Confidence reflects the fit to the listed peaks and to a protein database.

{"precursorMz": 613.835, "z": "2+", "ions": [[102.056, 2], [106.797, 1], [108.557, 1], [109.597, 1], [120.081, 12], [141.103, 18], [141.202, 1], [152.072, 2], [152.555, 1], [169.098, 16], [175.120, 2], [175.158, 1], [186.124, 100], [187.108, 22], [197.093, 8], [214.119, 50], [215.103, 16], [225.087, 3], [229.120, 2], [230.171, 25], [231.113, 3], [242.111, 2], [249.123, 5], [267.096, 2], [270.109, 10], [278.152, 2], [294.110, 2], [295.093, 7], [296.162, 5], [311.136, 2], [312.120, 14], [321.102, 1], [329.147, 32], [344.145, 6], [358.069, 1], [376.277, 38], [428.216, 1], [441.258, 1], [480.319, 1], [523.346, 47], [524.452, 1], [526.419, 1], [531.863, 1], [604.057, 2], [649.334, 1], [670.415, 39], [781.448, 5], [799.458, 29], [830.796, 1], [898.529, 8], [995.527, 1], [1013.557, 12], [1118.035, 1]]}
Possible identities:
1. NVDVEFFK(tmt) (0.99)
Species: Mus musculus
Order not fixed by the main ion series: N1-V2
Annotated peaks:
- 186.124: a2
- 214.119: b2
- 523.346: y2
- 670.415: y3
- 376.277: y1
- 329.147: b3
- 799.458: y4
- 230.171: intact tag
- 187.108: internal VD-CO
- 215.103: internal VD
- 312.120: b3-NH3
- 120.081: imm. F
- 1013.557: y6
- 197.093: b2-NH3
- 898.529: y5
- 344.145: internal DVE
- 781.448: y4-H2O
- 229.120: internal VE
- 311.136: b3-H2O
- 102.056: imm. E
- 428.216: b4
- 441.258: y5-NH3++

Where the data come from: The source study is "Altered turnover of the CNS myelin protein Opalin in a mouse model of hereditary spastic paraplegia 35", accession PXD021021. Sample organism: Mus musculus. Recorded for this sample: material: brain myelin; mixed conditions: wild type and FA2H knockout at 6, 13 and 17 months. The protease here was trypsin. Instrument = LTQ Orbitrap Velos. Processing: isotope clusters collapsed and converted to charge 1; other peaks left as measured.